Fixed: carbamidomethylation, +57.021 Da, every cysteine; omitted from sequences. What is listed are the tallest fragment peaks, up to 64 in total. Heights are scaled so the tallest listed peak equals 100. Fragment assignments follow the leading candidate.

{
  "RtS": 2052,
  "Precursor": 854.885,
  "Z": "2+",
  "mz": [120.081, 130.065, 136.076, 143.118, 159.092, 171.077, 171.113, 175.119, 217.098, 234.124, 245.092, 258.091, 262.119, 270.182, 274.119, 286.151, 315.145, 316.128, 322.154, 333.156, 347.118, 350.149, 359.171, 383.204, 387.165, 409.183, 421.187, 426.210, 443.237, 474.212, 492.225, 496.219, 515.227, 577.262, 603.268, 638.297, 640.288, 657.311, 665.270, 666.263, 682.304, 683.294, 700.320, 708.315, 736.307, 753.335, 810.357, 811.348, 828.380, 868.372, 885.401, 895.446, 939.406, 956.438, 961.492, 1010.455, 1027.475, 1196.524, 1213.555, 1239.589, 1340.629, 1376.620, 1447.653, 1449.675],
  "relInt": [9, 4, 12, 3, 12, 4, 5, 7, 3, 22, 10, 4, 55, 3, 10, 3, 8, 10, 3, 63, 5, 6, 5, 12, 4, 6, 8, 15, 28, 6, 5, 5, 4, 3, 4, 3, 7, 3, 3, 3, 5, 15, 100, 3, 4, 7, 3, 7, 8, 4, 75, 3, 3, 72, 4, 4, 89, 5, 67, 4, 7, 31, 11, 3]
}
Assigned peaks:
120.081  imm. F
136.076  imm. Y
159.092  imm. W
175.119  y1
234.124  a2
245.092  b2-NH3
258.091  internal PC
262.119  b2
315.145  b3-H2O
316.128  b3-NH3
322.154  internal YW-CO
333.156  b3
350.149  internal YW
421.187  internal AYW
426.210  y5-NH3
443.237  y5
492.225  internal AYWA
496.219  b4
603.268  y6
665.270  b5-NH3
682.304  b5
683.294  y7-NH3
700.320  y7
736.307  b6-NH3
753.335  b6
811.348  y8-NH3
828.380  y8
868.372  y9-NH3
885.401  y9
939.406  y10-NH3
956.438  y10
1010.455  y11-NH3
1027.475  y11
1196.524  y12-NH3
1213.555  y12
1376.620  y13
1447.653  y14
Sequence: NFAYWAAGQPCPGGGR (confidence 99%)
Molecular formula: C76H105N23O21S
Monoisotopic mass: 1707.7576 Da
Intensity explained: 86%
Backbone bonds with an ion: 11 of 15
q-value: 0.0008
Protein: Bone marrow proteoglycan (Prg2, Q61878)
Location: 182-197
Species: Mus musculus
Termini: one end was not made by the enzyme
Order not shown by the fragments: N1-F2, P12-G15

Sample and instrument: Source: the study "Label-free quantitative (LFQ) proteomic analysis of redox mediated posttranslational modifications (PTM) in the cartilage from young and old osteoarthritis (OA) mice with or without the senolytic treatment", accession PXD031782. Organism of origin: Mus musculus. The sample: strain: C57BL/6; material: knee joint cartilage; health: osteoarthritis (anterior cruciate ligament transection). Peptides were generated by digestion with trypsin. What were the spectra measured on? Q Exactive HF.